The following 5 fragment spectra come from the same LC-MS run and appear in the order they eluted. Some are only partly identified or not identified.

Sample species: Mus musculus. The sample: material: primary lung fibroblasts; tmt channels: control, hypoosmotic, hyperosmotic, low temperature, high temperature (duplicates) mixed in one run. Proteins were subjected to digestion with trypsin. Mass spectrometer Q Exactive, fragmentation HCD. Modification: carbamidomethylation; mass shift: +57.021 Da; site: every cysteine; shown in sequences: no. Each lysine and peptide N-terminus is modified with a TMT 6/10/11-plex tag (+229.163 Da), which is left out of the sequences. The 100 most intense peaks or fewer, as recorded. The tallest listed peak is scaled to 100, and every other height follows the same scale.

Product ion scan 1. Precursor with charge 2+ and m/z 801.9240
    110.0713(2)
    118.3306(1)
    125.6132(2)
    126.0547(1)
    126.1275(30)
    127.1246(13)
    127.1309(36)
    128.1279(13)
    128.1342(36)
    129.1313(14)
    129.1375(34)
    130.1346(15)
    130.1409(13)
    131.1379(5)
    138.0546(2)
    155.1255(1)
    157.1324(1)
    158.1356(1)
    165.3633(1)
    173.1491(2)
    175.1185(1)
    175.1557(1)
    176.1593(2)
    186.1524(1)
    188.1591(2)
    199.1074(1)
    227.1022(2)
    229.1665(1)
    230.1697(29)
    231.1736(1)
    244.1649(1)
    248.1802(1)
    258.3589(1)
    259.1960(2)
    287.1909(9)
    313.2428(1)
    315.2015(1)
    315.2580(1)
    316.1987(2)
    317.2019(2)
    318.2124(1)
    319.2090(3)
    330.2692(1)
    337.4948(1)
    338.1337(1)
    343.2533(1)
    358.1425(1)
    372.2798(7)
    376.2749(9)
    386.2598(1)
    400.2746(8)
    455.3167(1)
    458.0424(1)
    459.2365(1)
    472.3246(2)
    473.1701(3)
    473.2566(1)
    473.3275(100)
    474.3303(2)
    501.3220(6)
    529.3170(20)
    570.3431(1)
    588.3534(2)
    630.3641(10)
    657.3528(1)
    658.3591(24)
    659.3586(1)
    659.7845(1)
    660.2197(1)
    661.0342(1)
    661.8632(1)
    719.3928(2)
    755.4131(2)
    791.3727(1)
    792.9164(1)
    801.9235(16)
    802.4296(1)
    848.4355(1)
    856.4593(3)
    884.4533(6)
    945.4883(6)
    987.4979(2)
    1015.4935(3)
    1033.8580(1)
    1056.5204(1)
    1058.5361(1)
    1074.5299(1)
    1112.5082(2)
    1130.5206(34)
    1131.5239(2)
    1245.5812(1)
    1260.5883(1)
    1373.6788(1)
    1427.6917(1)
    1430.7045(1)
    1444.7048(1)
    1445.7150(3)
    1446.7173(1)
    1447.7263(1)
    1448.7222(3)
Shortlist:
#1 GLEEPEMDPK | confident, 99%
Precursor mass error: -2.6 ppm
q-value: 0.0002
Source protein: Heterogeneous nuclear ribonucleoprotein U-like protein 2 (Hnrnpul2, Q00PI9)
Precursor neutral mass: 1601.833 Da
Peak identities: y1 = 376.2749, y2 = 473.3275, y3 = 588.3534, y4 = 719.3928, y5 = 848.4355, y6 = 945.4883, y7 = 1074.5299, b1 = 287.1909, b2 = 400.2746, b3 = 529.3170, b4 = 658.3591, b5 = 755.4131, b6 = 884.4533, b7 = 1015.4935, b8 = 1130.5206, y2-H2O = 455.3167, y3-H2O = 570.3431, y7-H2O = 1056.5204, b8-H2O = 1112.5082, a1 = 259.1960, a2 = 372.2798, a3 = 501.3220, a4 = 630.3641, a6 = 856.4593, a7 = 987.4979, precursor-H2O²⁺ = 792.9164, precursor²⁺ = 801.9235, internal-EP-CO = 199.1074, internal-EP = 227.1022, internal-PEM = 358.1425, internal-PEMD = 473.1701, tag ion = 230.1697, reporter ion = 126.1275, reporter ion = 127.1246, reporter ion = 127.1309, reporter ion = 128.1279, reporter ion = 128.1342, reporter ion = 129.1313, reporter ion = 129.1375, reporter ion = 130.1346, reporter ion = 130.1409, reporter ion = 131.1379, tag ion iso1 = 231.1736, y2 iso1 = 474.3303, b4 iso1 = 659.3586, precursor²⁺ iso1 = 802.4296, b8 iso1 = 1131.5239

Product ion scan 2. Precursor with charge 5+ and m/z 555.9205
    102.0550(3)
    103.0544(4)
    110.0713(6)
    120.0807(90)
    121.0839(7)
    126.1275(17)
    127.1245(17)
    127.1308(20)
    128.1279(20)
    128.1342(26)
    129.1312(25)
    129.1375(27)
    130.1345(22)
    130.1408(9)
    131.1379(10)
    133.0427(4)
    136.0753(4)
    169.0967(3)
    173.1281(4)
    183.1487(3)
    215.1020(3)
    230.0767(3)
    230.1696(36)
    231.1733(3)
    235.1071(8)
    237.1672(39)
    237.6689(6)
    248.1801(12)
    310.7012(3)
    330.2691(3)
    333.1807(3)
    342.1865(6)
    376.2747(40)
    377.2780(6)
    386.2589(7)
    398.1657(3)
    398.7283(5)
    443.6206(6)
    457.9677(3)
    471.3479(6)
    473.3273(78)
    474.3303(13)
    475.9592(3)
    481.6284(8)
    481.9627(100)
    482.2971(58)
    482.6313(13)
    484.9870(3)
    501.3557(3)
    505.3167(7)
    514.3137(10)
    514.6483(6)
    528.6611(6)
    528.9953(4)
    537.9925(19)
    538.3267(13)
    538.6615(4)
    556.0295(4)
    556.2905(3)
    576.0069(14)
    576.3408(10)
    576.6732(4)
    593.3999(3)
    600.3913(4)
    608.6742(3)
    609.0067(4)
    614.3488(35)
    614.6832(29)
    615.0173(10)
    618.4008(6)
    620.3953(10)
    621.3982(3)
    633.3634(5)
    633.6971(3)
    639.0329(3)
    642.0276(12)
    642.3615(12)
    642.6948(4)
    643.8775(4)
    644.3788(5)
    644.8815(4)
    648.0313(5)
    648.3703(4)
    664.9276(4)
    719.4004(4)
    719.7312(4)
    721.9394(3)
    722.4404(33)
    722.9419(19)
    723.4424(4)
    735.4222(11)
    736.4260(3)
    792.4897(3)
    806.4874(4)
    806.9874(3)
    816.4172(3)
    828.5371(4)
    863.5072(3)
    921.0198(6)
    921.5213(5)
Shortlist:
#1 GKKPTEDPANDTVDFPK | confident, 99%
Precursor mass error: +1.3 ppm
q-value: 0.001
Precursor neutral mass: 2774.566 Da
Peak identities: y1 = 376.2747, y2 = 473.3273, y2²⁺ = 237.1672, y3 = 620.3953, y3²⁺ = 310.7012, y4 = 735.4222, b3²⁺ = 501.3557, b6²⁺ = 664.9276, b6³⁺ = 443.6206, b7²⁺ = 722.4404, b7³⁺ = 481.9627, b8³⁺ = 514.3137, b9²⁺ = 806.4874, b9³⁺ = 537.9925, b10²⁺ = 863.5072, b10³⁺ = 576.0069, b11²⁺ = 921.0198, b11³⁺ = 614.3488, b12³⁺ = 648.0313, b14³⁺ = 719.4004, internal-PA = 169.0967, internal-VD = 215.1020, internal-ND = 230.0767, internal-DPAN = 398.1657, imm(E) = 102.0550, imm(F) = 120.0807, tag ion = 230.1696, reporter ion = 126.1275, reporter ion = 127.1245, reporter ion = 127.1308, reporter ion = 128.1279, reporter ion = 128.1342, reporter ion = 129.1312, reporter ion = 129.1375, reporter ion = 130.1345, reporter ion = 130.1408, reporter ion = 131.1379, imm(F) iso1 = 121.0839, tag ion iso1 = 231.1733, y2²⁺ iso1 = 237.6689, y1 iso1 = 377.2780, y2 iso1 = 474.3303, b7³⁺ iso1 = 482.2971, b7³⁺ iso2 = 482.6313, b8³⁺ iso1 = 514.6483, b9³⁺ iso1 = 538.3267, b9³⁺ iso2 = 538.6615, b10³⁺ iso1 = 576.3408, b10³⁺ iso2 = 576.6732, b11³⁺ iso1 = 614.6832, b11³⁺ iso2 = 615.0173, y3 iso1 = 621.3982, b12³⁺ iso1 = 648.3703, b14³⁺ iso1 = 719.7312, b7²⁺ iso1 = 722.9419, b7²⁺ iso2 = 723.4424, y4 iso1 = 736.4260, b9²⁺ iso1 = 806.9874, b11²⁺ iso1 = 921.5213

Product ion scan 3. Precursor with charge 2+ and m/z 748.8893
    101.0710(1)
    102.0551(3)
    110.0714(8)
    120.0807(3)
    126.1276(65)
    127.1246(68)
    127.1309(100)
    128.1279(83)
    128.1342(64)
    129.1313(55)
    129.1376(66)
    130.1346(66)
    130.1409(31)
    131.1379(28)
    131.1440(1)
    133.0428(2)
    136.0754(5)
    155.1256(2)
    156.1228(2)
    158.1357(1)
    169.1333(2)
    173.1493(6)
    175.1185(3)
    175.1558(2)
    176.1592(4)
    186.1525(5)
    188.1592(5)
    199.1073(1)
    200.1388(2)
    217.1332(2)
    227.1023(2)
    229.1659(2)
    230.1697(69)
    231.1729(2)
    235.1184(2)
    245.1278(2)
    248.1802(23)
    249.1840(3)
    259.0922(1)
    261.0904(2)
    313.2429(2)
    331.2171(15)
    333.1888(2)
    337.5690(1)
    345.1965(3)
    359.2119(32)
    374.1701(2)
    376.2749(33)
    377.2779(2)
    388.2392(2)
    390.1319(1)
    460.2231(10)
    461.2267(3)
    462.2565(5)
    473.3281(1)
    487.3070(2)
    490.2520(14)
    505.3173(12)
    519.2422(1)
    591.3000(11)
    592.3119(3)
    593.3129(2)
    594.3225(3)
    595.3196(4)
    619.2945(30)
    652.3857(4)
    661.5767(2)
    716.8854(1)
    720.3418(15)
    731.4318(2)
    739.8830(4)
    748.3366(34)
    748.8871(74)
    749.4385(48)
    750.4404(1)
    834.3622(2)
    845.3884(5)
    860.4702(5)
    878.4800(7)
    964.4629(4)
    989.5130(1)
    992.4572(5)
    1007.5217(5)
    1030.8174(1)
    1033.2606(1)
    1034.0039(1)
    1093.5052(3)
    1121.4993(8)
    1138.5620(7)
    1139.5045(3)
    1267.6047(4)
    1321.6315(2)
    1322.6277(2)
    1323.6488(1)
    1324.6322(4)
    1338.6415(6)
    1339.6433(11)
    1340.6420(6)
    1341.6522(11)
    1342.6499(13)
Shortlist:
#1 EMEEPFEK | confident, 99%
Precursor mass error: +0.4 ppm
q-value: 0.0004
Source protein: Adenylosuccinate lyase (Adsl, P54822)
Precursor neutral mass: 1495.764 Da
Peak identities: y1 = 376.2749, y2 = 505.3173, y3 = 652.3857, y5 = 878.4800, y6 = 1007.5217, y7 = 1138.5620, b1 = 359.2119, b2 = 490.2520, b3 = 619.2945, b5 = 845.3884, b6 = 992.4572, b7 = 1121.4993, y2-H2O = 487.3070, y4-H2O = 731.4318, y5-H2O = 860.4702, y6-H2O = 989.5130, a1 = 331.2171, a2 = 462.2565, a3 = 591.3000, a6 = 964.4629, a7 = 1093.5052, precursor-H2O²⁺ = 739.8830, precursor²⁺ = 748.8871, internal-EP-CO = 199.1073, internal-PF-CO = 217.1332, internal-EP = 227.1023, internal-PF = 245.1278, internal-EE = 259.0922, internal-ME = 261.0904, internal-EPF = 374.1701, internal-MEE = 390.1319, imm(E) = 102.0551, imm(F) = 120.0807, tag ion = 230.1697, reporter ion = 126.1276, reporter ion = 127.1246, reporter ion = 127.1309, reporter ion = 128.1279, reporter ion = 128.1342, reporter ion = 129.1313, reporter ion = 129.1376, reporter ion = 130.1346, reporter ion = 130.1409, reporter ion = 131.1379, reporter ion = 131.1440, tag ion iso1 = 231.1729, y1 iso1 = 377.2779

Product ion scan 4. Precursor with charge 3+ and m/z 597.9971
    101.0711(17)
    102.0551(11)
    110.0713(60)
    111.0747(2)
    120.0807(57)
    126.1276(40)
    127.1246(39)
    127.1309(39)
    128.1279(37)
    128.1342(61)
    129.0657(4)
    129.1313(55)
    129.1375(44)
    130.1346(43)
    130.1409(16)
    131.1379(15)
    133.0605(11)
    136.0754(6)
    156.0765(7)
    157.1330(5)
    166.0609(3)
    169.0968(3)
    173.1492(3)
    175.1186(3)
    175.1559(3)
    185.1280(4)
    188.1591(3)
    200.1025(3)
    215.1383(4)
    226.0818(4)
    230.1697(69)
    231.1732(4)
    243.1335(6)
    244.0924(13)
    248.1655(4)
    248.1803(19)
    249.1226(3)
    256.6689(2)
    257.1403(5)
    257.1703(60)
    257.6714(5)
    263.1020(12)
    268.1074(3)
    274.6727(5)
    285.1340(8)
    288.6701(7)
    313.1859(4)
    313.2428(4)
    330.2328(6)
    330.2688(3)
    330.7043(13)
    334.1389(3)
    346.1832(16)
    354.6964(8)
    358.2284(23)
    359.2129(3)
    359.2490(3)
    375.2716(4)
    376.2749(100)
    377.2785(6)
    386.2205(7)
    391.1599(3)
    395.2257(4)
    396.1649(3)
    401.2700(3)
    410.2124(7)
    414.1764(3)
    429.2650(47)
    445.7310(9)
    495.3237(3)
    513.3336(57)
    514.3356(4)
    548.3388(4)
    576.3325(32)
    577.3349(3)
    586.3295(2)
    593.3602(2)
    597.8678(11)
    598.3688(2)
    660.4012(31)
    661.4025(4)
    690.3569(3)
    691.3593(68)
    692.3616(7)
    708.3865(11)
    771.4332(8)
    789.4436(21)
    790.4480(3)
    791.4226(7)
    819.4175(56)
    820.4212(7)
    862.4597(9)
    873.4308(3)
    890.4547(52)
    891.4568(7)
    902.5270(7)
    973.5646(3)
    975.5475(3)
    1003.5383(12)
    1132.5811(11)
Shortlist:
#1 QAFDQALEFHK | confident, 99%
Precursor mass error: -1.5 ppm
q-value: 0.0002
Source protein: AT-rich interactive domain-containing protein 4B (Arid4b, A2CG63)
Precursor neutral mass: 1790.969 Da
Peak identities: y1 = 376.2749, y2 = 513.3336, y2²⁺ = 257.1703, y3 = 660.4012, y3²⁺ = 330.7043, y4 = 789.4436, y4²⁺ = 395.2257, y5 = 902.5270, y6 = 973.5646, b1 = 358.2284, b2 = 429.2650, b3 = 576.3325, b4 = 691.3593, b5 = 819.4175, b6 = 890.4547, b7 = 1003.5383, b8 = 1132.5811, y1-NH3 = 359.2490, y2-H2O = 495.3237, y4-H2O = 771.4332, y4-H2O²⁺ = 386.2205, b6-NH3 = 873.4308, a1 = 330.2328, a2 = 401.2700, a3 = 548.3388, a5 = 791.4226, a6 = 862.4597, a7 = 975.5475, internal-AL-CO = 157.1330, internal-AL = 185.1280, internal-QA = 200.1025, internal-LE-CO = 215.1383, internal-LE = 243.1335, internal-DQ = 244.0924, internal-FH-CO = 257.1403, internal-FD = 263.1020, internal-FH = 285.1340, internal-QAL = 313.1859, internal-AFD = 334.1389, internal-FDQ = 391.1599, internal-EFH-H2O = 396.1649, internal-EFH = 414.1764, imm(Q) = 101.0711, imm(E) = 102.0551, imm(H) = 110.0713, imm(F) = 120.0807, tag ion = 230.1697, reporter ion = 126.1276, reporter ion = 127.1246, reporter ion = 127.1309, reporter ion = 128.1279, reporter ion = 128.1342, reporter ion = 129.1313, reporter ion = 129.1375, reporter ion = 130.1346, reporter ion = 130.1409, reporter ion = 131.1379, imm(H) iso1 = 111.0747, tag ion iso1 = 231.1732, y2²⁺ iso1 = 257.6714, y1 iso1 = 377.2785, y2 iso1 = 514.3356, b3 iso1 = 577.3349, y3 iso1 = 661.4025, b4 iso1 = 692.3616, y4 iso1 = 790.4480, b5 iso1 = 820.4212, b6 iso1 = 891.4568

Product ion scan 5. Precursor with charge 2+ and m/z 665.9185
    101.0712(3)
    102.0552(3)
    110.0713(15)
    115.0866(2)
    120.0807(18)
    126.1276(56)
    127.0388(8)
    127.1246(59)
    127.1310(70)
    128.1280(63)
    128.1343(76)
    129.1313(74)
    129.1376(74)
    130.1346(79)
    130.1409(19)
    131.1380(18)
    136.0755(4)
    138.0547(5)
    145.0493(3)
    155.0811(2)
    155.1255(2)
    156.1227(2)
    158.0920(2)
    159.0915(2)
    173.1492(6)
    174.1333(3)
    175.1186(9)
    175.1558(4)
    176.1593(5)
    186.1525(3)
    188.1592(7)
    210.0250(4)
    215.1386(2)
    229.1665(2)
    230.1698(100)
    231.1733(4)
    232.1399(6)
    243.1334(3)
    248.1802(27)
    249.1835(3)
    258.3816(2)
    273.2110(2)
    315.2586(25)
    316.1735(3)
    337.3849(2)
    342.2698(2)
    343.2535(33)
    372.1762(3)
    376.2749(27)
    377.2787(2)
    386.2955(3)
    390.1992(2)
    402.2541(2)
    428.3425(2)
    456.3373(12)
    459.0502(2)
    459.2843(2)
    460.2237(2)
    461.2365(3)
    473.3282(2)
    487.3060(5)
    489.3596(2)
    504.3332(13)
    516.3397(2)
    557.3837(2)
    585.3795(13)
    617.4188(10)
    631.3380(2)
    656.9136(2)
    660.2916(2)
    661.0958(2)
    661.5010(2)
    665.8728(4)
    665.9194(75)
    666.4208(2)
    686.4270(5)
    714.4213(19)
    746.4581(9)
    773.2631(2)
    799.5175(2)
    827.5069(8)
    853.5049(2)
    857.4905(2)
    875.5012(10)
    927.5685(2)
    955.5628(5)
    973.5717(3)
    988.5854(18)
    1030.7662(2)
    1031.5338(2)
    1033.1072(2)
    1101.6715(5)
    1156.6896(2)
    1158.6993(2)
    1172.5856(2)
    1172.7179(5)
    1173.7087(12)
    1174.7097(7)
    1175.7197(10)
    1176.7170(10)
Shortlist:
#1 ILEELQK | unlikely, 35%
#2 IIEEIQK | unlikely, 20%
#3 LLEELQK | unlikely, 20%
#4 LIEEIQK | unlikely, 20%
Precursor neutral mass: 1329.822 Da
Peak identities for the leading candidate: y1 = 376.2749, y2 = 504.3332, y3 = 617.4188, y4 = 746.4581, y5 = 875.5012, y6 = 988.5854, b1 = 343.2535, b2 = 456.3373, b3 = 585.3795, b4 = 714.4213, b5 = 827.5069, b6 = 955.5628, y2-NH3 = 487.3060, y5-H2O = 857.4905, a1 = 315.2586, a2 = 428.3425, a3 = 557.3837, a4 = 686.4270, a6 = 927.5685, precursor-H2O²⁺ = 656.9136, precursor²⁺ = 665.9194, internal-LEE = 372.1762, imm(Q) = 101.0712, imm(E) = 102.0552, tag ion = 230.1698, reporter ion = 126.1276, reporter ion = 127.1246, reporter ion = 127.1310, reporter ion = 128.1280, reporter ion = 128.1343, reporter ion = 129.1313, reporter ion = 129.1376, reporter ion = 130.1346, reporter ion = 130.1409, reporter ion = 131.1380, tag ion iso1 = 231.1733, y1 iso1 = 377.2787, precursor²⁺ iso1 = 666.4208